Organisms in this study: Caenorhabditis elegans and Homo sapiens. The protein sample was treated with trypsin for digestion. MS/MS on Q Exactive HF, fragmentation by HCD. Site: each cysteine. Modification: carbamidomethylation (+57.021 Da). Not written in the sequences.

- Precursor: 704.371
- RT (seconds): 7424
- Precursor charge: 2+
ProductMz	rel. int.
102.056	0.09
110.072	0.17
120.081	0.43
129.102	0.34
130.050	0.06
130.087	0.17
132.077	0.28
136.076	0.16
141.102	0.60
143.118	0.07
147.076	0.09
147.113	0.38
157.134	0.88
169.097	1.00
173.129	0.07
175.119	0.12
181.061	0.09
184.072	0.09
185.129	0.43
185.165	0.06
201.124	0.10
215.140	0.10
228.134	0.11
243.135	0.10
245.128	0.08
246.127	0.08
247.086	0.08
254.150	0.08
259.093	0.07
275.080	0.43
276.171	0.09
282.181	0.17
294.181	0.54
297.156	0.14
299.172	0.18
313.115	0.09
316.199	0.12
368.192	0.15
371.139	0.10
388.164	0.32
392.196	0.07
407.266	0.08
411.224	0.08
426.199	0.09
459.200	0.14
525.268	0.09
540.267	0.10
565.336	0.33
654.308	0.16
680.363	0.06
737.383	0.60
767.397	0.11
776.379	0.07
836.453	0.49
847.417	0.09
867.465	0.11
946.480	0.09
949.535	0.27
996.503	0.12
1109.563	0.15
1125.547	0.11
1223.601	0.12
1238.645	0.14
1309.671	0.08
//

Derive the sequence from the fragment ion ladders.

Precursor: m/z 704.371; charge: 2+; neutral mass: 1406.727 Da.

Series: y; read from: C-terminus; start: water plus a proton (19.018):
y1 147.113: +128.095 = K
y2 294.181: +147.068 = F
y3 407.266: +113.085 = L/I
y5 565.336: +158.070 = a gap, perhaps A + S, or G + T
y6 680.363: +115.027 = D
y7 737.383: +57.020 = G
y8 836.453: +99.070 = V
y9 949.535: +113.082 = L/I
y10 1109.563: +160.028 = C(+57.02)
y11 1223.601: +114.038 = N
Difference between MH+ and the last y ion: 184.13 = a gap, perhaps A + L/I

b ladder, read from the N-terminal end, beginning with a proton (1.007):
b2 185.129: +184.122 = a gap, perhaps A + L/I
b3 299.172: +114.043 = N
b4 459.200: +160.028 = C(+57.02)

So far the sequence reads [184.122 Da]NCLVGD[158.070 Da]LFK, with masses in place of the unread parts. Leu and Ile weigh the same, so both are written L.

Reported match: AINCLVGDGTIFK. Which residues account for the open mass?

AI weighs 184.121, for the gap of 184.122.
GT weighs 158.069, for the gap of 158.070.
Peptide mass: 1406.723 Da (calculated).

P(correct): 99%
Fragment ions:
120.081 → immonium F
129.102 → y1-H2O
130.087 → y1-NH3
147.113 → y1
157.134 → a2
185.129 → b2
215.140 → int(TI)
228.134 → int(IN)
247.086 → int(NC-CO)
275.080 → int(NC)
276.171 → y2-H2O
294.181 → y2
299.172 → b3
388.164 → int(INC)
407.266 → y3
459.200 → b4
565.336 → y5
680.363 → y6
737.383 → y7
836.453 → y8
949.535 → y9
1109.563 → y10
1223.601 → y11